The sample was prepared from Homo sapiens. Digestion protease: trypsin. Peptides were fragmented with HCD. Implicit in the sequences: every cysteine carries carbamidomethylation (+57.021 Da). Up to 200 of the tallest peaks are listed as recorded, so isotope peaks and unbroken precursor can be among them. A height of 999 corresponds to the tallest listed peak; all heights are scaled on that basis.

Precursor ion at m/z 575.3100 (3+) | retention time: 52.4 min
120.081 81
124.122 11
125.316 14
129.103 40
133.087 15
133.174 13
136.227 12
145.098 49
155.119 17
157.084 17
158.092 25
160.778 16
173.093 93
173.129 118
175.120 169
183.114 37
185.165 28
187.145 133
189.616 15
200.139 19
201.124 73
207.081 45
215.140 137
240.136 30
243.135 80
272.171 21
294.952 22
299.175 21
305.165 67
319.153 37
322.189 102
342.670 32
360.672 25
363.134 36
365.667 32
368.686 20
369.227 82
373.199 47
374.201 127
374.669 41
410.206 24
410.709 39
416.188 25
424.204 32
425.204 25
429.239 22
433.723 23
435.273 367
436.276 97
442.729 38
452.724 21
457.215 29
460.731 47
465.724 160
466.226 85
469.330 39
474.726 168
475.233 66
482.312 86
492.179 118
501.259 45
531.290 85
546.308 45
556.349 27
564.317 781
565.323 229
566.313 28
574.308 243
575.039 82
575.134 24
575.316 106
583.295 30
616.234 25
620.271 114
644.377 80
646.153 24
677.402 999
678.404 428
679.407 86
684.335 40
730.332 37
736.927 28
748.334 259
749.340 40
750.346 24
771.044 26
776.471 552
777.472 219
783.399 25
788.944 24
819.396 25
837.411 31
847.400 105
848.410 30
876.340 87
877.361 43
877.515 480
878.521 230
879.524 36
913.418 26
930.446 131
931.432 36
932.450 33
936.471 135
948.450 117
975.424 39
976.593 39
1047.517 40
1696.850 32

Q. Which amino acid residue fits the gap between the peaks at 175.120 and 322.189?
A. They sit 147.069 apart, and that matches phenylalanine (F) (residue mass 147.068).

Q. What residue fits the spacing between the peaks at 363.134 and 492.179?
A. The match is glutamate (E): gap 129.045, residue mass 129.043.

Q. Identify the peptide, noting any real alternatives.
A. M[+15.9949]SQEKQVTVLELFR (99%)

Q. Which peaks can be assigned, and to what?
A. [(677.402, "y5"), (564.317, "y4"), (776.471, "y6"), (877.515, "y7"), (678.404, "y5 isotope"), (435.273, "y3"), (748.334, "b6"), (878.521, "y7 isotope"), (565.323, "y4 isotope"), (777.472, "y6 isotope"), (175.120, "y1"), (474.726, "b8^2+"), (465.724, "b8-H2O^2+"), (215.140, "int. LE-CO"), (930.446, "b8-H2O"), (492.179, "b4"), (173.129, "int. VT-CO"), (948.450, "b8"), (620.271, "b5"), (847.400, "b7"), (322.189, "y2"), (436.276, "y3 isotope"), (679.407, "y5 2nd isotope"), (466.226, "b8-H2O^2+ isotope"), (120.081, "F immonium"), (243.135, "int. LE"), (201.124, "int. VT"), (305.165, "y2-NH3"), (207.081, "a2"), (546.308, "y4-H2O"), (374.669, "b6^2+"), (749.340, "b6 isotope"), (1047.517, "b9"), (684.335, "b6-CH4SO"), (976.593, "y8"), (183.114, "int. VT-H2O"), (363.134, "b3"), (931.432, "b8-NH3"), (879.524, "y7 2nd isotope"), (424.204, "b7^2+"), (365.667, "b6-H2O^2+"), (848.410, "b7 isotope"), (158.092, "y1-NH3"), (783.399, "b7-CH4SO"), (750.346, "b6 2nd isotope"), (788.944, "y13^2+")]

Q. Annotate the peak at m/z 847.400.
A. The signal at m/z 847.400 is annotated b7: the first 7 residues (MSQEKQV), charge 1+.

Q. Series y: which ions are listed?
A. y1, y2, y3, y4, y5, y6, y7, y8 and y13.